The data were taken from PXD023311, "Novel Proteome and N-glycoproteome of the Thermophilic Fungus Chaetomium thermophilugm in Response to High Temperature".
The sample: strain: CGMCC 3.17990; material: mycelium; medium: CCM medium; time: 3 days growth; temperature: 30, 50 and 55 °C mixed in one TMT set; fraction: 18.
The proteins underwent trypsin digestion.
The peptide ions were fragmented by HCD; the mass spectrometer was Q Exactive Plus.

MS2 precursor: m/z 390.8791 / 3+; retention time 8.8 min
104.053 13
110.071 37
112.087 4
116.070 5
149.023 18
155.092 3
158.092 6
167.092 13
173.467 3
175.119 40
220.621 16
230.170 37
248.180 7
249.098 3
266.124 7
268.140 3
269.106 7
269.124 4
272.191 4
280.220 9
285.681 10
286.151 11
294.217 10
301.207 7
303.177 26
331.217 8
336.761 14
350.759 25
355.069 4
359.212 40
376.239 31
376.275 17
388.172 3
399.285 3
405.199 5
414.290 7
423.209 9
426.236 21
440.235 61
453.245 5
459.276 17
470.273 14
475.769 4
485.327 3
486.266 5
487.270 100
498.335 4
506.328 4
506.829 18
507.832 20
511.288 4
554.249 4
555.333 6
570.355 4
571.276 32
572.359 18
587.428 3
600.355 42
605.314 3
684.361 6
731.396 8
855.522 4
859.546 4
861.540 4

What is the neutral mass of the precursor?
The value is 1169.615 Da, the product of (m/z − 1.00728) and 3.

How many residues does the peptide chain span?
Its length is 7 residues.

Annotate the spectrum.
mz,ion
175.12,y1 +R
303.18,y2 +Q
440.24,y3 +H
220.62,y3^2+
571.28,y4 +M
684.36,y5 +L
359.21,b1 +[TMT6plex]-E
487.27,b2 +Q
600.36,b3 +L
731.40,b4 +M
158.09,y1-NH3
286.15,y2-NH3
423.21,y3-NH3
554.25,y4-NH3
331.22,a1
459.28,a2
572.36,a3
266.12,internal HQ
269.11,internal MH
104.05,immonium M
110.07,immonium H
112.09,immonium R-NH3
230.17,whole tag

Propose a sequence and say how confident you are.
1. [TMT6plex]-EQLMHQR, 99%

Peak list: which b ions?
b1, b2, b3 and b4.

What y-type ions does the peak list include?
y1, y2, y3, y4 and y5.